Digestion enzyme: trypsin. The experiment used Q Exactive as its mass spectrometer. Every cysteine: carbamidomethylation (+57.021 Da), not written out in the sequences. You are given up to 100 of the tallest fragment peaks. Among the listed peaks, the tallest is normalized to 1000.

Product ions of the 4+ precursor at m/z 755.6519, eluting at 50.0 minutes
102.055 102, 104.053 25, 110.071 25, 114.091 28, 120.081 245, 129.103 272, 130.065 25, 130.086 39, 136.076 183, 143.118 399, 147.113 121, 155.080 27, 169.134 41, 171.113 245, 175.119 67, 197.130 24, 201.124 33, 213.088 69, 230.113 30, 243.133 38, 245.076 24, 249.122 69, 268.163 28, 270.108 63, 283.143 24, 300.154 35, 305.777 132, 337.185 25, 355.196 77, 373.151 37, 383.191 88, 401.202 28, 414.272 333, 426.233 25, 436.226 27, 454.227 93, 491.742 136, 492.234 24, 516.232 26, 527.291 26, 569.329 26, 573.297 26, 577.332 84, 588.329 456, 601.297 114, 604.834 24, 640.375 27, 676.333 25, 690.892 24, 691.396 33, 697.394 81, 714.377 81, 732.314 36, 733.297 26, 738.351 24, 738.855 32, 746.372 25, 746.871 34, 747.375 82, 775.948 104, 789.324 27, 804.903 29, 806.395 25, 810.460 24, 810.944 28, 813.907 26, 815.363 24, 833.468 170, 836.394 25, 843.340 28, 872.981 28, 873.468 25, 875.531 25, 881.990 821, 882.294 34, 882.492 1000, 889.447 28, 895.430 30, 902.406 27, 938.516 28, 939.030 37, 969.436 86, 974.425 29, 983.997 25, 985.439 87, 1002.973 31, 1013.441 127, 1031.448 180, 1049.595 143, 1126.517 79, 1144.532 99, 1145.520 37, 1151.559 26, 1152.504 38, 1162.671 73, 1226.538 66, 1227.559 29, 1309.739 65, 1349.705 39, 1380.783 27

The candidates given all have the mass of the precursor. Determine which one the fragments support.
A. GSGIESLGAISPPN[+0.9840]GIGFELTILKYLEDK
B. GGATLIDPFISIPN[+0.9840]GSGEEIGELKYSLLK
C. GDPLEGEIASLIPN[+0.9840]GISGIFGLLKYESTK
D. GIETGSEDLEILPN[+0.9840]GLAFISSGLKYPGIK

Option D. Compare the matched b and y ions: 1 for A, 1 for B, 4 for C and 21 for D.

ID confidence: 98%
Peaks accounted for:
* 147.113 = y_1
* 414.272 = y_4
* 577.332 = y_5
* 875.531 = y_8
* 1049.595 = y_10
* 1162.671 = y_11
* 1309.739 = y_12
* 1380.783 = y_13
* 690.892 = y_13^2
* 775.948 = y_15^2
* 833.468 = y_16^2
* 881.990 = y_17^2
* 588.329 = y_17^3
* 938.516 = y_18^2
* 171.113 = b_2
* 300.154 = b_3
* 401.202 = b_4
* 789.324 = b_8
* 902.406 = b_9
* 1031.448 = b_10
* 1144.532 = b_11
* 129.103 = y_1-H2O
* 130.086 = y_1-NH3
* 872.981 = y_17-H2O^2
* 873.468 = y_17-NH3^2
* 383.191 = b_4-H2O
* 1013.441 = b_10-H2O
* 1126.517 = b_11-H2O
* 143.118 = a_2
* 155.080 = int(PG)
* 201.124 = int(IS)
* 213.088 = int(PN[+0.9840])
* 243.133 = int(IE)
* 245.076 = int(ED)
* 268.163 = int(PGI)
* 270.108 = int(PN[+0.9840]G)
* 454.227 = int(PN[+0.9840]GLA)
* 601.297 = int(PN[+0.9840]GLAF)
* 102.055 = immonium E
* 120.081 = immonium F
* 136.076 = immonium Y
* 691.396 = y_13^2+i
* 882.492 = y_17^2+i